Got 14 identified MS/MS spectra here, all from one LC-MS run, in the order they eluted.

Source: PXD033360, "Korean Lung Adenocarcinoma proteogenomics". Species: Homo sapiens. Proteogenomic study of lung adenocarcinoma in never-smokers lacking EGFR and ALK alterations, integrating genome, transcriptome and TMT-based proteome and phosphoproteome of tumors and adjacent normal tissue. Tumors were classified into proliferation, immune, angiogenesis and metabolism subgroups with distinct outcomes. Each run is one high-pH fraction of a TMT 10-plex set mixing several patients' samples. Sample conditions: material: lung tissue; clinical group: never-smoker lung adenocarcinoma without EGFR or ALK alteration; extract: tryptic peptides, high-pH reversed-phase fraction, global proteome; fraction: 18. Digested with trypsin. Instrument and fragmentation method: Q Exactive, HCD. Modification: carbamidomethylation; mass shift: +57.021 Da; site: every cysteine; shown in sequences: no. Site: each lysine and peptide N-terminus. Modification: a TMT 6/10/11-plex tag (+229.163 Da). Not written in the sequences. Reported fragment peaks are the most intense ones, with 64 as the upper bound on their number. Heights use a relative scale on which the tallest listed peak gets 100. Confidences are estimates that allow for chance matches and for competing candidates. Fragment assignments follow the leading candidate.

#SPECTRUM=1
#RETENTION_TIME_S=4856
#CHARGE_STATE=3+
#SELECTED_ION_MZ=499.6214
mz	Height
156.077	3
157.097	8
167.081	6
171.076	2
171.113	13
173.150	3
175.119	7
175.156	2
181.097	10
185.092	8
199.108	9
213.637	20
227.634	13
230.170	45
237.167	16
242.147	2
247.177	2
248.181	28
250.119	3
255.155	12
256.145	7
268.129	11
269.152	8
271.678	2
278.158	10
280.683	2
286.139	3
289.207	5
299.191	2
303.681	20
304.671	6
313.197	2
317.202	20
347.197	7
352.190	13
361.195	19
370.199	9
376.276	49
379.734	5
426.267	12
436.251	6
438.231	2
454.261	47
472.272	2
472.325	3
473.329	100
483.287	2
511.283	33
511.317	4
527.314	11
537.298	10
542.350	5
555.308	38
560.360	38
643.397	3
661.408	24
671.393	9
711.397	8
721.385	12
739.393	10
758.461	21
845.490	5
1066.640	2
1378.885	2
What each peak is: 473.329 = y2+ | 376.276 = y1+ | 454.261 = b2+ | 230.170 = intact tag | 555.308 = b3+ | 560.360 = y3+ | 661.408 = y4+ | 758.461 = y5+ | 317.202 = b1+ | 361.195 = b5-H2O++ | 237.167 = y2++ | 227.634 = b2++ | 171.113 = int TP-CO | 426.267 = a2+ | 721.385 = b5-H2O+ | 268.129 = int TPS-H2O | 527.314 = a3+ | 278.158 = b3++ | 181.097 = int TP-H2O | 537.298 = b3-H2O+ | 739.393 = b5+ | 199.108 = int TP | 370.199 = b5++ | 711.397 = a5+ | 185.092 = int PS | 157.097 = int PS-CO | 269.152 = b3-H2O++ | 167.081 = int PS-H2O | 436.251 = b2-H2O+ | 289.207 = a1+ | 379.734 = y5++ | 845.490 = y6+ | 542.350 = y3-H2O+ | 286.139 = int TPS | 643.397 = y4-H2O+ | 271.678 = y3-H2O++ | 280.683 = y3++
What it could be:
* SHTPSPTSPK (prob. 0.99)
PTMs: only the fixed ones
Molecular formula: C60[13C]8H111N15[15N]2O20
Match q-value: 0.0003

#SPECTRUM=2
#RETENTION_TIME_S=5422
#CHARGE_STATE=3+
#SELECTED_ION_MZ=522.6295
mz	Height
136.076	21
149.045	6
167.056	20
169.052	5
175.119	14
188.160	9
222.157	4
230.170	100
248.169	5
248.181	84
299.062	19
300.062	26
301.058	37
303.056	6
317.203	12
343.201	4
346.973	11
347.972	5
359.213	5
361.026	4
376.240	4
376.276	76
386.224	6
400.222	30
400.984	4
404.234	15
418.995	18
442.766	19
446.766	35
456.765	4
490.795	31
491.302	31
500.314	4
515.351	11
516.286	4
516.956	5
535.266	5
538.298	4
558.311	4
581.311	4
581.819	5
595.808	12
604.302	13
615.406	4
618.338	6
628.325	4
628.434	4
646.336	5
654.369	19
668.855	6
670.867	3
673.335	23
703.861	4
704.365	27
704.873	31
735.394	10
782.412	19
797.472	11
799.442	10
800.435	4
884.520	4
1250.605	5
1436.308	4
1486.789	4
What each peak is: 230.170 = intact tag | 376.276 = y1+ | 491.302 = y2+ | 400.222 = b5++ | 136.076 = immonium Y | 654.369 = y3+ | 782.412 = b5-NH3+ | 595.808 = b8++ | 799.442 = b5+ | 516.956 = parent-NH3+++ | 500.314 = b2+ | 343.201 = b4++ | 538.298 = b7++ | 456.765 = b6++
What it could be:
* RNQGNLYDK (prob. 0.99)
PTMs: only the fixed ones
Molecular formula: C62[13C]8H114N18[15N]2O20
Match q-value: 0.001

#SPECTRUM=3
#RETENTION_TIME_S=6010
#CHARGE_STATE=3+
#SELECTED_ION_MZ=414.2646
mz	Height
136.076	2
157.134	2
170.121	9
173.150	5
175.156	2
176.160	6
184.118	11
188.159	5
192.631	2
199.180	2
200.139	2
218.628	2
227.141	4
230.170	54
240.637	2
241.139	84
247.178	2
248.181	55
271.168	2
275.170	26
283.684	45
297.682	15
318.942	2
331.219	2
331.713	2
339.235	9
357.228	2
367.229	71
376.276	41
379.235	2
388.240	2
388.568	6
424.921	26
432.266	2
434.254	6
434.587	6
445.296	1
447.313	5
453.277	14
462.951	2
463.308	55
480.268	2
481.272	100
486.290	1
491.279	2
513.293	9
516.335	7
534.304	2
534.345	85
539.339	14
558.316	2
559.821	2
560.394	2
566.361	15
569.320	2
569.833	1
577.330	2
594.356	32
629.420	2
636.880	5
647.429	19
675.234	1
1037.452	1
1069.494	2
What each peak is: 481.272 = b2+ | 534.345 = y3+ | 241.139 = b2++ | 367.229 = b1+ | 463.308 = y2+ | 230.170 = intact tag | 376.276 = y1+ | 594.356 = b3+ | 647.429 = y4+ | 297.682 = b3++ | 566.361 = a3+ | 453.277 = a2+ | 184.118 = b1++ | 339.235 = a1+ | 516.335 = y3-H2O+ | 629.420 = y4-H2O+ | 577.330 = b3-NH3+ | 445.296 = y2-H2O+
What it could be:
* HNLLASK (prob. 0.99)
PTMs: only the fixed ones
Molecular formula: C50[13C]8H99N13[15N]2O14
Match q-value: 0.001

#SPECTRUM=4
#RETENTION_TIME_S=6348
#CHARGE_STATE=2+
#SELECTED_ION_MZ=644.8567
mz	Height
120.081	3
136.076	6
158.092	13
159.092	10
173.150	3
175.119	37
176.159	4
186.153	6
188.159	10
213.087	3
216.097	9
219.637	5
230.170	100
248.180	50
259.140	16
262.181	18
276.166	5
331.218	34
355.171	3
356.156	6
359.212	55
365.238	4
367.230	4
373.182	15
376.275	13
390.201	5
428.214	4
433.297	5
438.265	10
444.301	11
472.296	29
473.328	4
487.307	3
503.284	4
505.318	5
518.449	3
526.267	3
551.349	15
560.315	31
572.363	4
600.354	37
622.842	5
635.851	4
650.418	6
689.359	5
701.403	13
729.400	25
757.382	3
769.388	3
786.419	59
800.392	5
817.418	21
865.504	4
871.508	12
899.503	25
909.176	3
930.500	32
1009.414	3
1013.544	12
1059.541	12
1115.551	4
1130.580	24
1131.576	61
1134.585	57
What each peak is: 230.170 = intact tag | 786.419 = b5+ | 359.212 = b1+ | 175.119 = y1+ | 600.354 = b3+ | 331.218 = a1+ | 930.500 = y8+ | 560.315 = y5+ | 472.296 = b2+ | 729.400 = b4+ | 899.503 = b6+ | 817.418 = y7+ | 259.140 = y2-NH3+ | 373.182 = y3-NH3+ | 701.403 = a4+ | 158.092 = y1-NH3+ | 1013.544 = b7+ | 871.508 = a6+ | 444.301 = a2+ | 216.097 = int NT | 276.166 = y2+ | 689.359 = y6+ | 800.392 = y7-NH3+ | 572.363 = a3+ | 428.214 = int IQEG | 635.851 = parent-H2O++ | 769.388 = b5-NH3+
What it could be:
* EIQEGLNTR (prob. 0.99)
PTMs: only the fixed ones
Molecular formula: C51[13C]4H94N15[15N]O19
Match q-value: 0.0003

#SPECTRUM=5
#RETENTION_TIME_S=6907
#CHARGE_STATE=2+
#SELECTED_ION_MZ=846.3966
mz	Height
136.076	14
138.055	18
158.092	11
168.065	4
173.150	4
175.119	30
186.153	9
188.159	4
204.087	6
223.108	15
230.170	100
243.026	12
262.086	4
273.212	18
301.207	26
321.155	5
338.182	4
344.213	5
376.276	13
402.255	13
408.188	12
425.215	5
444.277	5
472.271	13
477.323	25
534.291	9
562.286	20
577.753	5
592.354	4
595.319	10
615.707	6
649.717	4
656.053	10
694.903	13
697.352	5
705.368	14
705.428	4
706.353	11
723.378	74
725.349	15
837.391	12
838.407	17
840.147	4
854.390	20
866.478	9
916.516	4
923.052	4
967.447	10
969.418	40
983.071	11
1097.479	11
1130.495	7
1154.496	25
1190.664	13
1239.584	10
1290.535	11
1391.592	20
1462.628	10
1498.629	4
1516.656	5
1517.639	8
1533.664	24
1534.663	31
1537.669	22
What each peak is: 230.170 = intact tag | 723.378 = y6+ | 969.418 = b6+ | 175.119 = y1+ | 301.207 = b1+ | 1154.496 = b8+ | 854.390 = b5+ | 562.286 = b3+ | 1391.592 = y11+ | 273.212 = a1+ | 838.407 = y7+ | 725.349 = b4+ | 705.368 = y6-H2O+ | 136.076 = immonium Y | 402.255 = b2+ | 408.188 = y3-NH3+ | 837.391 = parent-H2O++ | 1290.535 = y10+ | 706.353 = y6-NH3+ | 1097.479 = b7+ | 158.092 = y1-NH3+ | 967.447 = y8+ | 595.319 = y5+ | 534.291 = a3+ | 425.215 = y3+ | 321.155 = y2-NH3+ | 697.352 = a4+ | 262.086 = int TC | 338.182 = y2+
What it could be:
* ATCYEDQGISYR (prob. 0.99)
PTMs: only the fixed ones
Molecular formula: C69[13C]4H111N18[15N]O25S
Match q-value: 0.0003

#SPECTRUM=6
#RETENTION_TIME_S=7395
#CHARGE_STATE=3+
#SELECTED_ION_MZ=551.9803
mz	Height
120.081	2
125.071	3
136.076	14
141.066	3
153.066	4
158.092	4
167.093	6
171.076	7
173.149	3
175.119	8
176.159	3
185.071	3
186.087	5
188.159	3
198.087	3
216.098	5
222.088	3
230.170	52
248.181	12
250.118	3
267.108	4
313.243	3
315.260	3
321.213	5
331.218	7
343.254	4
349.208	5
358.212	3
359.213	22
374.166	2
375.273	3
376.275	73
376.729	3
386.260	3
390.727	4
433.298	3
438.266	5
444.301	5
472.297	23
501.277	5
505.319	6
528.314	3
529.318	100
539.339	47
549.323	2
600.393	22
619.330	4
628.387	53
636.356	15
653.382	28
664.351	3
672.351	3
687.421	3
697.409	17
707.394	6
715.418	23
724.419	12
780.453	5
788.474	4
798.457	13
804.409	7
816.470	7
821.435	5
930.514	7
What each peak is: 529.318 = b3+ | 376.275 = y1+ | 628.387 = b4+ | 230.170 = intact tag | 539.339 = y2+ | 653.382 = y3+ | 715.418 = b5+ | 472.297 = b2+ | 600.393 = a4+ | 359.213 = b1+ | 697.409 = b5-H2O+ | 636.356 = y3-NH3+ | 136.076 = immonium Y | 798.457 = b6-H2O+ | 724.419 = y4+ | 816.470 = b6+ | 331.218 = a1+ | 930.514 = b7+ | 707.394 = y4-NH3+ | 216.098 = int TN | 444.301 = a2+ | 821.435 = y5-NH3+ | 186.087 = int NA | 158.092 = int NA-CO | 788.474 = a6+ | 687.421 = a5+ | 198.087 = int TN-H2O | 374.166 = int STNA
What it could be:
* ELGVSTNANYK (prob. 0.99)
PTMs: only the fixed ones
Molecular formula: C67[13C]8H122N16[15N]2O23
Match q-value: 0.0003

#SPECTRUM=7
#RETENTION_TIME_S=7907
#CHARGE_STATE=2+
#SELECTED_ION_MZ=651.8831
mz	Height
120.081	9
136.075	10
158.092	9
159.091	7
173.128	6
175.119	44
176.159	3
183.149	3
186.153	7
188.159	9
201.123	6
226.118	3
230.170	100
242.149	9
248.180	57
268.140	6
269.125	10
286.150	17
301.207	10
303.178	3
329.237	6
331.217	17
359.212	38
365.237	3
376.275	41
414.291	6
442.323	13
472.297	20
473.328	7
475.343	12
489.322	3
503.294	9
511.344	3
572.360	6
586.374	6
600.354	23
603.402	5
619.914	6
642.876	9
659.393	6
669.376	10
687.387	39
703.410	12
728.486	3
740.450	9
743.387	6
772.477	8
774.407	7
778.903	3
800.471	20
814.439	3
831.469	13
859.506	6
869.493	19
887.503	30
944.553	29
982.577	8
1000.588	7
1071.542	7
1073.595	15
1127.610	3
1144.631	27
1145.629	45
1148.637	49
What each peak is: 230.170 = intact tag | 175.119 = y1+ | 687.387 = b4+ | 359.212 = b1+ | 887.503 = b6+ | 944.553 = y8+ | 600.354 = b3+ | 800.471 = b5+ | 472.297 = b2+ | 869.493 = b6-H2O+ | 286.150 = y2-NH3+ | 331.217 = a1+ | 831.469 = y7+ | 703.410 = y6+ | 669.376 = b4-H2O+ | 242.149 = int LQ | 158.092 = y1-NH3+ | 503.294 = y4+ | 642.876 = parent-H2O++ | 772.477 = a5+ | 982.577 = b7-H2O+ | 1000.588 = b7+ | 859.506 = a6+ | 201.123 = int SL | 572.360 = a3+ | 173.128 = int SL-CO | 659.393 = a4+ | 814.439 = y7-NH3+ | 303.178 = y2+
What it could be:
* ELQSLSLQR (prob. 0.99)
PTMs: only the fixed ones
Molecular formula: C53[13C]4H100N15[15N]O18
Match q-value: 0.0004

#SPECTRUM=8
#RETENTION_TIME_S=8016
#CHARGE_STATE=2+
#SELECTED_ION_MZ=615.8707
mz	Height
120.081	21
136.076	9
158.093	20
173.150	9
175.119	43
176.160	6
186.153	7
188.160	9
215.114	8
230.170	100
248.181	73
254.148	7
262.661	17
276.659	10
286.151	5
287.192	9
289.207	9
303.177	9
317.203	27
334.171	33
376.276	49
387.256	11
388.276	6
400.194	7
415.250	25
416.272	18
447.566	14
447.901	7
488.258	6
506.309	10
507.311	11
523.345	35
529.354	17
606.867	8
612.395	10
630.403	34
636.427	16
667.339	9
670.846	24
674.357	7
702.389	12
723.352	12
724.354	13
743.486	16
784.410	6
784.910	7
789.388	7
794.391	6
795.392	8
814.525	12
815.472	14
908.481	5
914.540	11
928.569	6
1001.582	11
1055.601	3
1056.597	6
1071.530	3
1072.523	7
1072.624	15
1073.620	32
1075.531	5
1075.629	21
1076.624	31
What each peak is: 230.170 = intact tag | 175.119 = y1+ | 630.403 = b4+ | 317.203 = b1+ | 158.093 = y1-NH3+ | 416.272 = b2+ | 529.354 = b3+ | 743.486 = b5+ | 815.472 = y8+ | 814.525 = b6+ | 702.389 = y7+ | 914.540 = y9+ | 612.395 = b4-H2O+ | 303.177 = y3+ | 289.207 = a1+ | 215.114 = y2-NH3+ | 606.867 = parent-H2O++ | 400.194 = y4-NH3+ | 388.276 = a2+ | 488.258 = y5+ | 928.569 = b7+ | 286.151 = y3-NH3+
What it could be:
* SVLTLANAGR (prob. 0.99)
PTMs: only the fixed ones
Molecular formula: C50[13C]4H96N15[15N]O16
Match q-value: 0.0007

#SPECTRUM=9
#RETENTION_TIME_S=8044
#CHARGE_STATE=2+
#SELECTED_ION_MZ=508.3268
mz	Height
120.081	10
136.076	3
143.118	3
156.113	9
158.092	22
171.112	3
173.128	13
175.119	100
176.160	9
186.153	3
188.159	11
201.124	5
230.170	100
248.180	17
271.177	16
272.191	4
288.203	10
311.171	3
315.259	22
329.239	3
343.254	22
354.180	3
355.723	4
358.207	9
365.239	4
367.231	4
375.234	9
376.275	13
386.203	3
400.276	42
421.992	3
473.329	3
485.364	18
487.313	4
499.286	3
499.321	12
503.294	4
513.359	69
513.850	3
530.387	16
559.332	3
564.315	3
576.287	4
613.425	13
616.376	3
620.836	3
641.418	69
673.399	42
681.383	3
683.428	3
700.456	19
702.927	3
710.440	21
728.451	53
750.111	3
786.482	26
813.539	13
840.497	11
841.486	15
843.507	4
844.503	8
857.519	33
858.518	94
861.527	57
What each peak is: 175.119 = y1+ | 230.170 = intact tag | 641.418 = b4+ | 513.359 = b3+ | 728.451 = b5+ | 400.276 = b2+ | 673.399 = y6+ | 315.259 = a1+ | 343.254 = b1+ | 158.092 = y1-NH3+ | 710.440 = b5-H2O+ | 700.456 = a5+ | 485.364 = a3+ | 271.177 = y2-NH3+ | 173.128 = int SL-CO | 613.425 = a4+ | 499.321 = parent-H2O++ | 288.203 = y2+ | 358.207 = y3-NH3+ | 375.234 = y3+ | 201.124 = int SL | 503.294 = y4+ | 386.203 = int GLQS | 171.112 = int GL | 616.376 = y5+ | 143.118 = int GL-CO
What it could be:
* LGLQSLR (prob. 0.99)
PTMs: only the fixed ones
Molecular formula: C42[13C]4H83N12[15N]O12
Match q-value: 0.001

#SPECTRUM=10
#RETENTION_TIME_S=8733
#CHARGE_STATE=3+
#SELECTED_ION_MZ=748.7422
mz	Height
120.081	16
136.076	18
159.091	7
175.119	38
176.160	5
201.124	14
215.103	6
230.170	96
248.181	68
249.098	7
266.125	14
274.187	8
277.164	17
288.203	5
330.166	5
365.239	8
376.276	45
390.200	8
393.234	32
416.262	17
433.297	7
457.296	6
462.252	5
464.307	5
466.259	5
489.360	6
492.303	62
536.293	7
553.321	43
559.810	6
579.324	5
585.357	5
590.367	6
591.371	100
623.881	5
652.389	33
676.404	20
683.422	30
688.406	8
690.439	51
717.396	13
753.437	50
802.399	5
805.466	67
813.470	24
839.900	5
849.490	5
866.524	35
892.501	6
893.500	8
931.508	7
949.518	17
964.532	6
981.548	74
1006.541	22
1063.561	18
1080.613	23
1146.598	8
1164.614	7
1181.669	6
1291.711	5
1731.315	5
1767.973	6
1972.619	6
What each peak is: 591.371 = b3+ | 230.170 = intact tag | 981.548 = y8+ | 805.466 = b5+ | 492.303 = b2+ | 690.439 = b4+ | 753.437 = y6+ | 553.321 = y4+ | 175.119 = y1+ | 866.524 = y7+ | 652.389 = y5+ | 393.234 = b1+ | 1080.613 = y9+ | 1006.541 = b8+ | 136.076 = immonium Y | 1063.561 = b9+ | 416.262 = y3+ | 949.518 = b7+ | 277.164 = y4++ | 266.125 = int HQ | 201.124 = int TV | 365.239 = a1+ | 1146.598 = b10-H2O+ | 1164.614 = b10+ | 931.508 = b7-H2O+ | 536.293 = y4-NH3+ | 215.103 = int VD | 892.501 = b6+ | 1181.669 = y10+ | 849.490 = y7-NH3+ | 330.166 = int DLT | 288.203 = y2+ | 464.307 = a2+
What it could be:
* YVVVDSGGGTVDLTVHQIR (prob. 0.99)
PTMs: only the fixed ones
Molecular formula: C96[13C]4H163N26[15N]O31
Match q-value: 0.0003

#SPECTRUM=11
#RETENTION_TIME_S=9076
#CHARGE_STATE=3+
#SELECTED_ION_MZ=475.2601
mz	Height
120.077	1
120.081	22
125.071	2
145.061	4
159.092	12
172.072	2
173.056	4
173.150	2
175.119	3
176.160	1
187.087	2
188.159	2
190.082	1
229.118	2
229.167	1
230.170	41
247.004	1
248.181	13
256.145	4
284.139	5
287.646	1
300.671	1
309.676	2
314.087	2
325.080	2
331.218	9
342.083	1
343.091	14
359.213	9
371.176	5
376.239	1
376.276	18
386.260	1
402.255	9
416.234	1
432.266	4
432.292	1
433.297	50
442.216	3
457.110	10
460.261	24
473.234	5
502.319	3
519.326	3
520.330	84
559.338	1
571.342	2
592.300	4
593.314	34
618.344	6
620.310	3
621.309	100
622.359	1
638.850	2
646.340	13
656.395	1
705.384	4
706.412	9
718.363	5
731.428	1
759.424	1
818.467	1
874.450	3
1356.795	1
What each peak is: 621.309 = b3+ | 520.330 = y3+ | 433.297 = y2+ | 230.170 = intact tag | 593.314 = a3+ | 120.081 = immonium F | 376.276 = y1+ | 159.092 = immonium W | 359.213 = b1+ | 706.412 = y4+ | 331.218 = a1+ | 284.139 = int PW | 718.363 = b4+ | 256.145 = int PW-CO | 145.061 = int SG | 502.319 = y3-H2O+
What it could be:
* EDFPWSGK (prob. 0.98)
PTMs: only the fixed ones
Molecular formula: C61[13C]8H100N12[15N]2O18
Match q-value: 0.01

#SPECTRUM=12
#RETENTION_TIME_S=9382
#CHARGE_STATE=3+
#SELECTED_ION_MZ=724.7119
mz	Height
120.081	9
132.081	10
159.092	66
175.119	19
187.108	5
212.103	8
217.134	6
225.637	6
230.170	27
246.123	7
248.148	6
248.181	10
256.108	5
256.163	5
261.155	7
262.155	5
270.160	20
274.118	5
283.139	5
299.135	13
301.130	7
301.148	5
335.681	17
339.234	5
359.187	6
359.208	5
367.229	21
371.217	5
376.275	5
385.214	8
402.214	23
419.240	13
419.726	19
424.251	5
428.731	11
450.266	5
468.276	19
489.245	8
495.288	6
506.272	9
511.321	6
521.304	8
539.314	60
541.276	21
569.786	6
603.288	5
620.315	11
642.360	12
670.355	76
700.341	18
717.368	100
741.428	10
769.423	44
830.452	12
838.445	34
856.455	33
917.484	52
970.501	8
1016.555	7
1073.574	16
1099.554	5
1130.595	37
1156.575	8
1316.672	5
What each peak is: 717.368 = y6+ | 670.355 = b4+ | 159.092 = immonium W | 539.314 = b3+ | 917.484 = y8+ | 769.423 = b5+ | 1130.595 = y11+ | 838.445 = b6-H2O+ | 856.455 = b6+ | 230.170 = intact tag | 402.214 = y3-NH3+ | 541.276 = b8-H2O++ | 367.229 = b1+ | 270.160 = b3++ | 419.726 = b6-H2O++ | 175.119 = y1+ | 468.276 = b2+ | 700.341 = y6-NH3+ | 335.681 = b4++ | 1073.574 = y10+ | 419.240 = y3+ | 299.135 = int PNS | 830.452 = y7+ | 642.360 = a4+ | 620.315 = y5+ | 428.731 = b6++ | 741.428 = a5+ | 120.081 = immonium F | 506.272 = y4+ | 212.103 = int PN | 1156.575 = b9+ | 385.214 = b5++ | 521.304 = b3-H2O+ | 489.245 = y4-NH3+ | 246.123 = int SW-CO | 261.155 = b3-H2O++ | 301.130 = int WGG | 1016.555 = y9+ | 225.637 = b2-H2O++ | 359.187 = y6++ | 511.321 = a3+ | 569.786 = b9-H2O++ | 274.118 = int SW | 1316.672 = y12+ | 339.234 = a1+ | 450.266 = b2-H2O+ | 256.108 = int SW-H2O | 603.288 = y5-NH3+ | 187.108 = int VS | 301.148 = int GGVS | 1099.554 = b8+
What it could be:
* HTAMVSWGGVSIPNSPFR (prob. 0.99)
PTMs: only the fixed ones
Molecular formula: C95[13C]4H151N26[15N]O26S
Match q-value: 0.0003

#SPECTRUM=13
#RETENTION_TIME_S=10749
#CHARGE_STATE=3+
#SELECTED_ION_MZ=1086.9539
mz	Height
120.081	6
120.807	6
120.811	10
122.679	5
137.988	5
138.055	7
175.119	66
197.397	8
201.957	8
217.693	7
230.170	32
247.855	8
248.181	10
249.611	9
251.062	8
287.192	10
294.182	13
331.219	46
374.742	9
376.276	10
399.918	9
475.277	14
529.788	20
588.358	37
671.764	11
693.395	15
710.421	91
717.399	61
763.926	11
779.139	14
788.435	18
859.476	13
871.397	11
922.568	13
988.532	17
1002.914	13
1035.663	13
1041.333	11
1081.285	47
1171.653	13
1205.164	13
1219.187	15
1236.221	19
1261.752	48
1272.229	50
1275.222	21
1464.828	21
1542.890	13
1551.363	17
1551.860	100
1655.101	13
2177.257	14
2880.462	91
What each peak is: 710.421 = y6+ | 175.119 = y1+ | 717.399 = b5+ | 1261.752 = y11+ | 1081.285 = parent-NH3+++ | 331.219 = b1+ | 588.358 = b4+ | 230.170 = intact tag | 1464.828 = y27++ | 1275.222 = b22++ | 1236.221 = y22++ | 788.435 = b6+ | 693.395 = y6-NH3+ | 475.277 = b3+ | 1035.663 = y9+ | 859.476 = b7+ | 294.182 = int PPV | 1542.890 = b27++ | 922.568 = y8+ | 1171.653 = b10+
What it could be:
* TGSLEAAQALQNLALMRPELVIPPVLER (prob. 0.90)
PTMs: only the fixed ones
Molecular formula: C142[13C]4H249N38[15N]O42S
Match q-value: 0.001

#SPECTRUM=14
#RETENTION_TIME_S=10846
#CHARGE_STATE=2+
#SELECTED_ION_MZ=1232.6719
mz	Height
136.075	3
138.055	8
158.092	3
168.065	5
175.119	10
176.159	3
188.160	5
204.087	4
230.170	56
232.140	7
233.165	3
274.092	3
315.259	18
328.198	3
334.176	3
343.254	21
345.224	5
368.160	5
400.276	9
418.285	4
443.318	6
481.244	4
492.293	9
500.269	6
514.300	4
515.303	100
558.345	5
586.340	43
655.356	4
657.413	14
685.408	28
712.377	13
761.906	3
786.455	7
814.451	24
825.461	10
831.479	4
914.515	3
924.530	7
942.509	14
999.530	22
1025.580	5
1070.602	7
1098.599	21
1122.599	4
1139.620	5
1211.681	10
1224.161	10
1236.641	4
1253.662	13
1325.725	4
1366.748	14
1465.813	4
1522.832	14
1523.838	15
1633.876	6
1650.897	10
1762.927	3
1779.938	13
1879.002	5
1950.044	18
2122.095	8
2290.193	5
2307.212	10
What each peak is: 515.303 = b3+ | 230.170 = intact tag | 586.340 = b4+ | 685.408 = b5+ | 814.451 = b6+ | 999.530 = b8+ | 343.254 = b1+ | 1098.599 = b9+ | 1950.044 = y18+ | 315.259 = a1+ | 1523.838 = y14+ 13C | 1522.832 = y14+ | 657.413 = a5+ | 1366.748 = y12+ | 942.509 = b7+ | 712.377 = y6+ | 1779.938 = y16+ | 1253.662 = y11+ | 1224.161 = parent-NH3++ | 825.461 = y7+ | 175.119 = y1+ | 1650.897 = y15+ | 1211.681 = b10+ | 492.293 = y4+ | 400.276 = b2+ | 2122.095 = y20+ | 924.530 = y8+ | 786.455 = a6+ | 1070.602 = a9+ | 232.140 = y2+ | 1633.876 = y15-NH3+ | 1139.620 = y10+ | 1025.580 = y9+ | 368.160 = int GYF | 345.224 = y3+ | 558.345 = a4+ | 1879.002 = y17+ | 1236.641 = y11-NH3+ | 655.356 = y5+ | 1465.813 = y13+ | 1325.725 = b11+ | 1122.599 = y10-NH3+ | 481.244 = int LGYF | 914.515 = a7+ | 1762.927 = y16-NH3+ | 328.198 = y3-NH3+ | 158.092 = y1-NH3+ | 136.075 = immonium Y | 334.176 = int LGY
What it could be:
* LGDAVEQGVINNTVLGYFIGR (prob. 0.99)
PTMs: only the fixed ones
Molecular formula: C108[13C]4H179N28[15N]O33
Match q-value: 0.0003